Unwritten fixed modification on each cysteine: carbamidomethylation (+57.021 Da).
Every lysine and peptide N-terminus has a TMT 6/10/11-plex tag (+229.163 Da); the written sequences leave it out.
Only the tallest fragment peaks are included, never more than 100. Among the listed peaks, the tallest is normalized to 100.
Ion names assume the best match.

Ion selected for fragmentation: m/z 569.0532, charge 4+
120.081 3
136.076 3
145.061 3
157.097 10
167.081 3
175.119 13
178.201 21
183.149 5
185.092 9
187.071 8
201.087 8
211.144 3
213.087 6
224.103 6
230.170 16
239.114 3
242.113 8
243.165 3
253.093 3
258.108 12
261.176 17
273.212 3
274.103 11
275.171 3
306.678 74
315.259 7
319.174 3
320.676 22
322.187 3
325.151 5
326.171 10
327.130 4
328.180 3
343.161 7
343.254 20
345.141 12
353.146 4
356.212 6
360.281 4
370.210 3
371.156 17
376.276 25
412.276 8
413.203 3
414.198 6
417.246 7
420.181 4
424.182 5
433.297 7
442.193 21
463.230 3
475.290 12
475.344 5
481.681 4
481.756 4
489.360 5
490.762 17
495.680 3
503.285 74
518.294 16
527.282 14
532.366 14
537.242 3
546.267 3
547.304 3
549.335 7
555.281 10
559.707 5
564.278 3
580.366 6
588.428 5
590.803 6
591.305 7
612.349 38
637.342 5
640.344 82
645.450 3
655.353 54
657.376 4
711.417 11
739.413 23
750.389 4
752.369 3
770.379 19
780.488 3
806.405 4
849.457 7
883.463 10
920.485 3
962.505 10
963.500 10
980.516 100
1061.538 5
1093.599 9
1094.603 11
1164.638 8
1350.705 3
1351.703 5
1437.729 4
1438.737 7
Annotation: 175.119 = y_1 +R; 417.246 = y_3 +LE; 518.294 = y_4 +T; 655.353 = y_5 +H; 328.180 = y_5^2; 770.379 = y_6 +D; 883.463 = y_7 +L; 1093.599 = y_9 +LP; 547.304 = y_9^2; 1164.638 = y_10 +A; 1350.705 = y_12 +GE; 1437.729 = y_13 +S; 343.254 = b_1 +L; 503.285 = b_2 +C; 640.344 = b_3 +H; 320.676 = b_3^2; 739.413 = b_4 +V; 370.210 = b_4^2; 980.516 = b_7 +PSG; 490.762 = b_7^2; 555.281 = b_8^2 +E; 590.803 = b_9^2 +A; 637.342 = y_5-H2O; 319.174 = y_5-H2O^2; 752.369 = y_6-H2O; 962.505 = b_7-H2O; 481.756 = b_7-H2O^2; 315.259 = a_1; 475.290 = a_2; 612.349 = a_3; 711.417 = a_4; 145.061 = int(SG); 157.097 = int(PS-CO); 167.081 = int(PS-H2O); 183.149 = int(LP-CO); 185.092 = int(PS); 187.071 = int(GE); 201.087 = int(EA); 211.144 = int(LP); 224.103 = int(PSG-H2O); 239.114 = int(HT); 242.113 = int(PSG); 253.093 = int(DH); 258.108 = int(GEA); 274.103 = int(SGE); 326.171 = int(PLD); 345.141 = int(SGEA); 371.156 = int(PSGE); 442.193 = int(PSGEA); 463.230 = int(PLDH); 564.278 = int(PLDHT); 230.170 = tag ion; 591.305 = b_9^2 M+1; 963.500 = b_7-H2O M+1; 1094.603 = y_9 M+1
Best hit: LCHVPSGEALPLDHTLER (0.99)
Mods: only the fixed ones | Formula: C96[13C]4H162N27[15N]O30S | Intensity explained: 70% | Cleavages seen: 15 of 17 | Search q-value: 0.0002 | Neutral mass: 2272.184 Da | Order not shown by the fragments: L10-P11, L16-E17

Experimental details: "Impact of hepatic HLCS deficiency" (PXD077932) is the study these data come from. Sample organism: Mus musculus. Liver lysed in 8 M urea/TEAB, digested with LysC and trypsin, TMT 10-plex labelled, basic pH reverse-phase fractionation into 24 fractions, each run 2 h on Easy nLC 1200 with Orbitrap Fusion Lumos, HCD MS2. The sample: run type: fraction series; material: liver; genotype: Hlcs floxed; time: 24 h fasted; tmt mix: eGFP-injected control and iCre-injected Hlcs liver knockout; fraction: 13. Cleavage enzyme: trypsin. MS2 spectra: HCD, acquired on Orbitrap Fusion Lumos.